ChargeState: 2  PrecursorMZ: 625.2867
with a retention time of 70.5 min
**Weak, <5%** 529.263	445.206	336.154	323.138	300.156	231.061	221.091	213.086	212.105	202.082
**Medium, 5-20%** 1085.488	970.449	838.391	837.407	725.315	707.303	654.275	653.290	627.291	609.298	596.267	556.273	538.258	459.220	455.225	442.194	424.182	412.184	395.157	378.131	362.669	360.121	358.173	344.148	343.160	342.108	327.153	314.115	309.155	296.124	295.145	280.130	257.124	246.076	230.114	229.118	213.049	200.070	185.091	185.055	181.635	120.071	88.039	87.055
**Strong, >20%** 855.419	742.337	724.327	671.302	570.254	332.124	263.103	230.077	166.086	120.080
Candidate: DPTQQTAIDNF
Est. probability: 99%
Modifications: none
Elemental formula: C53H80N14O21
Intensity explained: 73%
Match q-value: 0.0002
Specificity: one end was not made by the enzyme
Fragment annotation: 166.086 y1, 280.130 y2, 395.157 y3, 213.086 b2, 442.194 b4, 570.254 b5, 671.302 b6, 742.337 b7, 855.419 b8, 970.449 b9, 263.103 y2-NH3, 378.131 y3-NH3, 296.124 b3-H2O, 424.182 b4-H2O, 653.290 b6-H2O, 654.275 b6-NH3, 724.327 b7-H2O, 725.315 b7-NH3, 837.407 b8-H2O, 838.391 b8-NH3, 88.039 a1, 185.091 a2, 202.082 int(DN-CO), 212.105 int(TQ-H2O), 229.118 int(ID), 230.077 int(DN), 230.114 int(TQ), 257.124 int(QQ), 300.156 int(AID), 343.160 int(IDN), 358.173 int(TQQ), 455.225 int(PTQQ), 459.220 int(TQQT), 556.273 int(PTQQT), 87.055 immonium N, 120.080 immonium F

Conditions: The sample was sourced from Arabidopsis thaliana. Recorded for this sample: genotype: DCS2 overexpression (YFP tag); treatment: immunoprecipitation bait DCS2 (YFP tag). Digest: trypsin. Run on Orbitrap Fusion, fragmented with HCD.